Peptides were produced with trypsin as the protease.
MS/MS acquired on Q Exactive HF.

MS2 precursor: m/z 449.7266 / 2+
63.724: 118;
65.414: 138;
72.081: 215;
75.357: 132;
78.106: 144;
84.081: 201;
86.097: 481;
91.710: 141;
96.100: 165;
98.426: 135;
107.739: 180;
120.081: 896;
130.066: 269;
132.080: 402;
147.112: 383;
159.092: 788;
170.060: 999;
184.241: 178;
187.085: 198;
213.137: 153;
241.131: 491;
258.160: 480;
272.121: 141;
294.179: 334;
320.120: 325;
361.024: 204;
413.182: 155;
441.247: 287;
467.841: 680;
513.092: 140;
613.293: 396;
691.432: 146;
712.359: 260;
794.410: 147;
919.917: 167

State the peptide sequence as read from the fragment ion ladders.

The precursor is at m/z 449.7266, its charge is 2+, and its neutral mass is 897.439 Da.

y series | from C-terminus | start H2O + H+ (19.018):
y1 147.112: +128.094 = K
y2 294.179: +147.067 = F
y3 441.247: +147.068 = F
y5 613.293: +172.046 = a gap that fits D + G (order open)
y6 712.359: +99.066 = V
Whole peptide (MH+) minus the last y ion: 186.09 = W

Partial sequence: WV[gap 172.046]FFK.

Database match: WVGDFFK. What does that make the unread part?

GD accounts for the 172.046 gap (calc. 172.048).
Calculated mass 897.438 Da; observed 897.439 Da.

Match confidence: firm
Labelled peaks: 120.081 is immonium F | 159.092 is immonium W | 258.160 is a2 | 613.293 is y5 | 147.112 is y1 | 294.179 is y2 | 320.120 is int. GDF | 441.247 is y3 | 712.359 is y6 | 72.081 is immonium V | 84.081 is immonium K-NH3 | 272.121 is int. VGD